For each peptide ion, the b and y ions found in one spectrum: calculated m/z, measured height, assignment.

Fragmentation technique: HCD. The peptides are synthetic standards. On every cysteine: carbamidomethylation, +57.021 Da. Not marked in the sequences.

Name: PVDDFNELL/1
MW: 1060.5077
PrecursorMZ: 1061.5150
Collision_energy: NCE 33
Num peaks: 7
197.128 26 b2
312.155 40 b3
427.182 100 b4
574.251 29 b5
688.294 15 b6
817.336 32 b7
930.420 7 b8

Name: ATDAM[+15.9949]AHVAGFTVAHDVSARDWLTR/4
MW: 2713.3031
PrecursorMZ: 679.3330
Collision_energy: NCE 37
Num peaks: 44
173.092 25 b2
175.119 38 y1
276.167 4 y2
288.119 18 b3
359.156 10 b4
389.251 3 y3
452.565 38 y11+++
476.244 15 y12+++
502.767 5 y8++
506.192 3 b5
509.267 4 y13+++
542.950 3 y14+++
552.301 66 y9++
575.330 57 y4
591.973 2 y15+++
609.815 45 y10++
610.980 4 y16+++
634.659 4 y17+++
678.344 67 y11++
690.357 7 y5
713.368 18 y19+++
713.863 84 y12++
737.047 3 y20+++
763.397 33 y13++
786.059 3 y21+++
809.738 5 y22+++
813.356 9 b8
813.921 32 y14++
848.080 5 y23+++
881.763 2 y24+++
884.393 6 b9
887.455 12 y15++
915.966 46 y16++
941.415 6 b10
951.484 100 y17++
1001.019 41 y18++
1004.527 5 y8
1069.548 14 y19++
1088.483 5 b11
1103.596 9 y9
1105.067 4 y20++
1163.537 2 b22++
1189.531 3 b12
1426.719 3 y12

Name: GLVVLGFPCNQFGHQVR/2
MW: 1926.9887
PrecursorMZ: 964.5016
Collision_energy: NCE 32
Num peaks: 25
171.113 8 b2
175.119 7 y1
270.181 54 b3
274.187 5 y2
369.250 24 b4
402.246 6 y3
482.334 3 b5
539.355 4 b6
596.326 9 y5
621.793 39 y10++
686.424 4 b7
695.328 10 y11++
723.838 8 y12++
743.395 7 y6
780.380 9 y13++
829.915 7 y14++
871.453 5 y7
879.449 2 y15++
985.496 5 y8
1145.527 6 y9
1242.580 100 y10
1389.648 12 y11
1446.670 39 y12
1559.754 13 y13
1658.822 2 y14

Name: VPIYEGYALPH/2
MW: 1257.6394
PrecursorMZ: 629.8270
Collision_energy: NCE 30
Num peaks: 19
156.077 18 y1
197.128 29 b2
253.130 100 y2
310.213 10 b3
366.214 7 y3
437.251 5 y4
473.276 5 b4
580.293 47 y10++
600.314 3 y5
602.318 6 b5
657.336 13 y6
659.340 2 b6
786.378 10 y7
822.403 2 b7
893.440 7 b8
949.441 30 y8
1006.524 3 b9
1062.526 9 y9
1159.578 5 y10

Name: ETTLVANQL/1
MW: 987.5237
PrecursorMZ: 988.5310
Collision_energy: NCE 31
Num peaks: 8
231.098 9 b2
260.160 31 y2
332.145 67 b3
374.203 20 y3
445.229 100 b4
544.298 58 b5
615.335 19 b6
857.436 19 b8

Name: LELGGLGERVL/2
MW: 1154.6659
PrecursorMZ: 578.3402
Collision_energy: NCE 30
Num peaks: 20
132.102 9 y1
231.170 1 y2
243.134 100 b2
356.218 6 b3
387.271 5 y3
400.735 1 y8++
413.239 3 b4
457.277 13 y9++
463.259 1 b9++
470.261 5 b5
516.314 5 y4
573.336 52 y5
583.345 1 b6
686.420 11 y6
743.441 27 y7
800.462 87 y8
913.547 78 y9
925.510 2 b9
1024.579 3 b10
1042.589 10 y10

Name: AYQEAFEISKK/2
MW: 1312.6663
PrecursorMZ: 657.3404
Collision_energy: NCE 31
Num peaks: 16
147.113 14 y1
235.108 58 b2
275.208 11 y2
362.240 40 y3
363.166 32 b3
411.740 5 y7++
475.324 27 y4
492.209 20 b4
540.290 89 y9++
563.246 9 b5
621.822 52 y10++
710.314 11 b6
751.435 56 y6
822.472 81 y7
951.515 100 y8
1079.573 66 y9

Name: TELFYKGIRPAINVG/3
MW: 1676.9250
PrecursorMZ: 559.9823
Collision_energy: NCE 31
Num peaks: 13
175.108 14 y2
231.098 30 b2
344.182 16 b3
491.250 6 b4
554.811 2 b9++
638.856 14 b11++
654.313 3 b5
695.398 29 b12++
724.425 5 y13++
752.420 100 b13++
896.531 2 y9
952.514 1 b8
1108.615 2 b9

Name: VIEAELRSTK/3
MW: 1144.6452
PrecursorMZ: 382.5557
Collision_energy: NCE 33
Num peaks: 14
147.113 92 y1
213.160 19 b2
248.160 15 y2
302.692 21 y5++
335.193 17 y3
367.214 16 y6++
402.732 51 y7++
467.254 35 y8++
491.294 31 y4
523.796 12 y9++
604.378 81 y5
733.420 68 y6
804.457 100 y7
933.500 43 y8

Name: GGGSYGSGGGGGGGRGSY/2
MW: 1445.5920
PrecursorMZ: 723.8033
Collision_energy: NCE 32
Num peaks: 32
115.050 4 b2
172.072 7 b3
182.081 5 y1
259.104 30 b4
269.113 3 y2
326.135 1 y3
422.167 11 b5
441.197 2 y11++
479.188 6 b6
482.236 2 y4
484.713 4 y12++
513.223 4 y13++
539.257 8 y5
561.240 2 b15++
566.221 4 b7
594.755 14 y14++
596.279 13 y6
623.242 3 b8
633.266 3 b17++
638.271 1 y15++
653.300 19 y7
666.782 1 y16++
680.263 2 b9
695.293 1 y17++
710.322 25 y8
767.343 35 y9
824.365 49 y10
881.386 85 y11
968.418 61 y12
1025.439 100 y13
1121.472 2 b15
1188.503 17 y14

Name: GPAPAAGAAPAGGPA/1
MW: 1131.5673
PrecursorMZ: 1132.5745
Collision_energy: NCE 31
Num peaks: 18
187.108 13 y2
226.119 6 b3
244.129 5 y3
301.151 8 y4
323.171 9 b4
394.208 14 b5
465.246 20 b6
469.241 100 y6
522.267 12 b7
540.278 36 y7
593.304 22 b8
664.341 72 b9
739.373 6 y10
761.394 7 b10
832.431 7 b11
889.453 8 b12
907.463 27 y12
946.474 11 b13

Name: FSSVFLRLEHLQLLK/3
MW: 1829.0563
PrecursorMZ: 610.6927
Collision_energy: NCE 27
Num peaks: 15
147.113 4 y1
235.108 14 b2
322.140 2 b3
376.245 2 y6++
575.359 3 y9++
608.827 2 b10++
614.424 2 y5
631.901 7 y10++
705.435 33 y11++
729.399 4 b12++
751.482 3 y6
754.969 17 y12++
785.941 6 b13++
798.485 100 y13++
842.001 65 y14++